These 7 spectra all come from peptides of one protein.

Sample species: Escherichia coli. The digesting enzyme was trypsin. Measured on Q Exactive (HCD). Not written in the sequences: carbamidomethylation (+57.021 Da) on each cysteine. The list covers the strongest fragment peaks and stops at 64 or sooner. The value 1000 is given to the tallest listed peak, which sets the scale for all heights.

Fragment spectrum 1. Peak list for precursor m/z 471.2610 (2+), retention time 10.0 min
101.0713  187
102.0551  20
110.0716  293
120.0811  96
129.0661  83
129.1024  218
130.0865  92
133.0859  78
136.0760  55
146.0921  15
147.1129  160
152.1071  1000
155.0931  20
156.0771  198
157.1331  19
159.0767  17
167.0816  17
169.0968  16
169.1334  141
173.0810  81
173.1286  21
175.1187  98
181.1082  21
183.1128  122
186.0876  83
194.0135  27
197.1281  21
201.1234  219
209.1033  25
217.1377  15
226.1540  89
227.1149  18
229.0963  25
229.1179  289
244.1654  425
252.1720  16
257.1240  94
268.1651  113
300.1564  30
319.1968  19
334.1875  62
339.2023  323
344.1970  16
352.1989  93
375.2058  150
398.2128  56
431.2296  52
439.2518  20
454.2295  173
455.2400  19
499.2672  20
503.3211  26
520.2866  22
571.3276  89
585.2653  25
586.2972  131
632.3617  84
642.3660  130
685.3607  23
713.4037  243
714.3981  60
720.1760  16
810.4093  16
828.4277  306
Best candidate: IDAAK(cr)MPK
Match probability: 0.99
Ion assignments:
y1: 147.1129
y2: 244.1654
y3: 375.2058
y4: 571.3276
y5: 642.3660
y6: 713.4037
y7: 828.4277
b2: 229.1179
b3: 300.1564
b7^2+: 398.2128
y1-H2O: 129.1024
y1-NH3: 130.0865
y2-H2O: 226.1540
y7-H2O: 810.4093
a2: 201.1234
internal AAK(cr): 339.2023
internal DAAK(cr): 454.2295

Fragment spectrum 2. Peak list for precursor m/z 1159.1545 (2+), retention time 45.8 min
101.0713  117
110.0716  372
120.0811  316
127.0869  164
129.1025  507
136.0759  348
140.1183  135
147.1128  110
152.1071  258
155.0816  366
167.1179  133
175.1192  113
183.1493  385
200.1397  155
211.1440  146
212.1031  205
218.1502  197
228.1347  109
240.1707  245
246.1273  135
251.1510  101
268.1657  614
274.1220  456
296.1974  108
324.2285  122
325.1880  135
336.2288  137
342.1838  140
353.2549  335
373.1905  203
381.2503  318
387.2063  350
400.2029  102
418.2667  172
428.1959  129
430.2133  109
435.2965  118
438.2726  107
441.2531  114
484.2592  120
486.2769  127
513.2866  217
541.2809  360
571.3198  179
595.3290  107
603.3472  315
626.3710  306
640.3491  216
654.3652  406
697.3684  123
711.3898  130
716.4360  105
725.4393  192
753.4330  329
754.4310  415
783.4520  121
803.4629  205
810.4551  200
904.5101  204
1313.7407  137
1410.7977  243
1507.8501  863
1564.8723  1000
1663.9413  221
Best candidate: GPILCLVGPPGVGK(cr)TSLGQSIAK
Match probability: 0.99
Ion assignments:
y1: 147.1128
y2: 218.1502
y4: 418.2667
y6: 603.3472
y7: 716.4360
y8: 803.4629
y9: 904.5101
y13: 1313.7407
y14: 1410.7977
y15: 1507.8501
y15^2+: 754.4310
y16: 1564.8723
y17: 1663.9413
b2: 155.0816
b3: 268.1657
b4: 381.2503
b5: 541.2809
b6: 654.3652
b7: 753.4330
b8: 810.4551
y1-H2O: 129.1025
y2-H2O: 200.1397
a2: 127.0869
a3: 240.1707
a4: 353.2549
a5: 513.2866
a6: 626.3710
a7: 725.4393
internal PI-CO: 183.1493
internal PI: 211.1440
internal LC-CO: 246.1273
internal LC: 274.1220
internal PIL: 324.2285
internal CLV: 373.1905
internal ILC: 387.2063
internal CLVG: 430.2133
internal PILC: 484.2592
internal LCLV: 486.2769
Imm-Q: 101.0713

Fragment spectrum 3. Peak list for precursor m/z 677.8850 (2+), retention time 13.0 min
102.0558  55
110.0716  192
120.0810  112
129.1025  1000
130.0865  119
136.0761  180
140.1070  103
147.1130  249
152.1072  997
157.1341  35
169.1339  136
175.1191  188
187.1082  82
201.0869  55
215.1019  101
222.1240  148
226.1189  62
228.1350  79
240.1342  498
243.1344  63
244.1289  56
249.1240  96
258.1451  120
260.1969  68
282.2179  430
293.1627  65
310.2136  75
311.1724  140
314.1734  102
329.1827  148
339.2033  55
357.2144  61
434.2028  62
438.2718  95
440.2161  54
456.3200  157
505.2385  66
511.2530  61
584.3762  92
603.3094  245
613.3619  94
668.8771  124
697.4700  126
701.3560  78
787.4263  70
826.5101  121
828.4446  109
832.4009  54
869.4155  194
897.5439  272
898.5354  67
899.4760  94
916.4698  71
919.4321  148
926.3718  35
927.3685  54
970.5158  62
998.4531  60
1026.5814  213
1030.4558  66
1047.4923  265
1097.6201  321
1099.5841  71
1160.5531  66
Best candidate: EKAEAELQK(cr)LK
Match probability: 0.99
Ion assignments:
y1: 147.1130
y2: 260.1969
y3: 456.3200
y4: 584.3762
y6: 826.5101
y7: 897.5439
y8: 1026.5814
y9: 1097.6201
y10^2+: 613.3619
b2: 258.1451
b3: 329.1827
y1-H2O: 129.1025
y1-NH3: 130.0865
b2-H2O: 240.1342
b3-H2O: 311.1724
b4-H2O: 440.2161
b5-H2O: 511.2530
a1: 102.0558
precursor-H2O^2+: 668.8771
internal AEL: 314.1734
internal LQK(cr): 438.2718

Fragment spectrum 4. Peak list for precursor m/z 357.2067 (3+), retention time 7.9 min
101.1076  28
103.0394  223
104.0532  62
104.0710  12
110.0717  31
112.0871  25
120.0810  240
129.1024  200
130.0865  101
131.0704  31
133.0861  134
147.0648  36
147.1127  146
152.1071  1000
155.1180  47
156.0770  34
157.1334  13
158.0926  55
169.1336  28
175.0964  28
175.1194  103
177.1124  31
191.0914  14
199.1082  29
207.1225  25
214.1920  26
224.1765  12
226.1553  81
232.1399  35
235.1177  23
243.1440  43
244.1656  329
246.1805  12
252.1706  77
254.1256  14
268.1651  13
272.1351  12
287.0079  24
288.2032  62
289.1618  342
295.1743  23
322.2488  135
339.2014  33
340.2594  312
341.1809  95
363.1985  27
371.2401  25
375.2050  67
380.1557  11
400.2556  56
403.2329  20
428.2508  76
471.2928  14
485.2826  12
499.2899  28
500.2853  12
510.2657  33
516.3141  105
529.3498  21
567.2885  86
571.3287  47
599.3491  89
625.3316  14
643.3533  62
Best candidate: KIDAAK(cr)MPK
Match probability: 0.99
Ion assignments:
y1: 147.1127
y2: 244.1656
y3: 375.2050
y4: 571.3287
b4: 428.2508
b5: 499.2899
y1-H2O: 129.1024
y1-NH3: 130.0865
y2-H2O: 226.1553
y5-NH3: 625.3316
b2-H2O: 224.1765
b3-H2O: 339.2014
a1: 101.1076
a2: 214.1920
a4: 400.2556
a5: 471.2928
Imm-M: 104.0532

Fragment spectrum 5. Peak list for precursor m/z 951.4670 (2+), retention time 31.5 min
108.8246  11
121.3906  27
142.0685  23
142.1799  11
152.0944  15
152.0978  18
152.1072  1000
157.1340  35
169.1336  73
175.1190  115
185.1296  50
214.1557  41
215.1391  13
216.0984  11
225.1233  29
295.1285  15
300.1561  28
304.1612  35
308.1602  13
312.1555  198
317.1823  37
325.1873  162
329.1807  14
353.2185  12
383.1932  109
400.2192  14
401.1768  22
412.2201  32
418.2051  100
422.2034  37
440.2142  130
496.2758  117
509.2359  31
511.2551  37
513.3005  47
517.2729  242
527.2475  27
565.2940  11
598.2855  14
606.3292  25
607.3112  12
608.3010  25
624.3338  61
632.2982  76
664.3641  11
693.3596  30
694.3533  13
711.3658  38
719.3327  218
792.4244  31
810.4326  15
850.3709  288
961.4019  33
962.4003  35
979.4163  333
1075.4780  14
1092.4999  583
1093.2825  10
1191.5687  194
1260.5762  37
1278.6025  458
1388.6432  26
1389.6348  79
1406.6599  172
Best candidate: LADK(cr)QSVLEMSDVNER
Match probability: 0.99
Ion assignments:
y1: 175.1190
y2: 304.1612
y3: 418.2051
y4: 517.2729
y5: 632.2982
y6: 719.3327
y7: 850.3709
y8: 979.4163
y9: 1092.4999
y10: 1191.5687
y11: 1278.6025
y12: 1406.6599
b2: 185.1296
b3: 300.1561
b4: 496.2758
b5: 624.3338
b6: 711.3658
b7: 810.4326
y3-NH3: 401.1768
y8-H2O: 961.4019
y9-NH3: 1075.4780
y11-H2O: 1260.5762
y12-H2O: 1388.6432
y12-NH3: 1389.6348
b5-H2O: 606.3292
b5-NH3: 607.3112
b6-H2O: 693.3596
b7-H2O: 792.4244
a2: 157.1340
internal QS: 216.0984
internal DK(cr): 312.1555
internal K(cr)Q: 325.1873
internal ADK(cr): 383.1932
internal K(cr)QS: 412.2201
internal DK(cr)Q: 440.2142
internal ADK(cr)Q: 511.2551
internal DK(cr)QS: 527.2475
y8-H2O isotope: 962.4003

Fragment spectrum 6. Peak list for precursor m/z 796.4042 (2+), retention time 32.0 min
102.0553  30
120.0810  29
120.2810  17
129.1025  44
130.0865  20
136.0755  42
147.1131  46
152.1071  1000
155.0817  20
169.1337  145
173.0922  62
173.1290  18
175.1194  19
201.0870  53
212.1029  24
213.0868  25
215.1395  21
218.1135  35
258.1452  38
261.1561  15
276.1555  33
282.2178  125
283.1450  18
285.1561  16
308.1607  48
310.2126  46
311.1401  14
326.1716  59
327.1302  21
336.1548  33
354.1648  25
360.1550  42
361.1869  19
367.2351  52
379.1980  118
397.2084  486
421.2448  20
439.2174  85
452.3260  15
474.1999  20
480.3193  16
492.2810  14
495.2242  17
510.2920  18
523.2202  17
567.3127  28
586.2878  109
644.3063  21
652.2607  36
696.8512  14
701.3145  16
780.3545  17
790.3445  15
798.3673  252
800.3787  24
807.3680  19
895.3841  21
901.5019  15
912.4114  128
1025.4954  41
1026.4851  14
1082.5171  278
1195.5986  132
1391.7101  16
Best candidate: AEK(cr)LGINPDFYEK
Match probability: 0.99
Ion assignments:
y1: 147.1131
y2: 276.1555
y3: 439.2174
y4: 586.2878
y5: 701.3145
y6: 798.3673
y7: 912.4114
y8: 1025.4954
y9: 1082.5171
y10: 1195.5986
y11: 1391.7101
b2: 201.0870
b3: 397.2084
b4: 510.2920
b5: 567.3127
y1-H2O: 129.1025
y1-NH3: 130.0865
y2-H2O: 258.1452
y6-H2O: 780.3545
y7-NH3: 895.3841
b3-H2O: 379.1980
b4-H2O: 492.2810
a2: 173.0922
internal NP: 212.1029
internal PD: 213.0868
internal K(cr)L-CO: 282.2178
internal FY-CO: 283.1450
internal GIN: 285.1561
internal EK(cr)-H2O: 308.1607
internal K(cr)L: 310.2126
internal FY: 311.1401
internal EK(cr): 326.1716
internal NPD: 327.1302
internal PDF: 360.1550
internal K(cr)LG: 367.2351
internal NPDF: 474.1999
internal K(cr)LGI: 480.3193
internal PDFY: 523.2202
internal PDFYE: 652.2607
Imm-E: 102.0553
Imm-F: 120.0810
Imm-Y: 136.0755

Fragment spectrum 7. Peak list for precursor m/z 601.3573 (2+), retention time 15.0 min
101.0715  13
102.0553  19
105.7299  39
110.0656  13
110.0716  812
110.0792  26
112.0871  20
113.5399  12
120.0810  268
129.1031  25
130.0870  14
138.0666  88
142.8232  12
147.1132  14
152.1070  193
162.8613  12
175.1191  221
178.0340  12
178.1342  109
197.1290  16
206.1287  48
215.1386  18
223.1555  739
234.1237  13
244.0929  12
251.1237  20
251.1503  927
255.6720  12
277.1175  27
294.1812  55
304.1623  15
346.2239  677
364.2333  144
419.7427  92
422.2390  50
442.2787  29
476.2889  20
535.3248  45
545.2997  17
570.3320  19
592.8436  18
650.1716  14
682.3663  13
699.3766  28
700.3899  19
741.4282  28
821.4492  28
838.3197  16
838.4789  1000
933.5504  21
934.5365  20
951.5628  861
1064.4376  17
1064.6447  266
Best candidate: HLLPK(cr)QIER
Match probability: 0.99
Ion assignments:
y1: 175.1191
y2: 304.1623
y4: 545.2997
y5: 741.4282
y6: 838.4789
y6^2+: 419.7427
y7: 951.5628
y7^2+: 476.2889
y8: 1064.6447
b2: 251.1503
b3: 364.2333
y6-NH3: 821.4492
y7-H2O: 933.5504
y7-NH3: 934.5365
b3-H2O: 346.2239
a2: 223.1555
precursor-NH3^2+: 592.8436
internal PK(cr): 294.1812
internal PK(cr)Q: 422.2390
internal LPK(cr)Q: 535.3248
Imm-Q: 101.0715
Imm-E: 102.0553
Imm-H: 110.0716
Imm-R-NH3: 112.0871

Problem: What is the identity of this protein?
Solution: Lon protease (lon, P0A9M0).

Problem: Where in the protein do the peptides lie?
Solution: LADKQSVLEMSDVNER (177-192), KIDAAKMPK (257-265), IDAAKMPK (258-265), EKAEAELQKLK (269-279), GPILCLVGPPGVGKTSLGQSIAK (349-371), HLLPKQIER (505-513), AEKLGINPDFYEK (649-661).

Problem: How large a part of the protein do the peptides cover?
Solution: Of the 784 residues in the protein, the peptides cover 81, or 10%.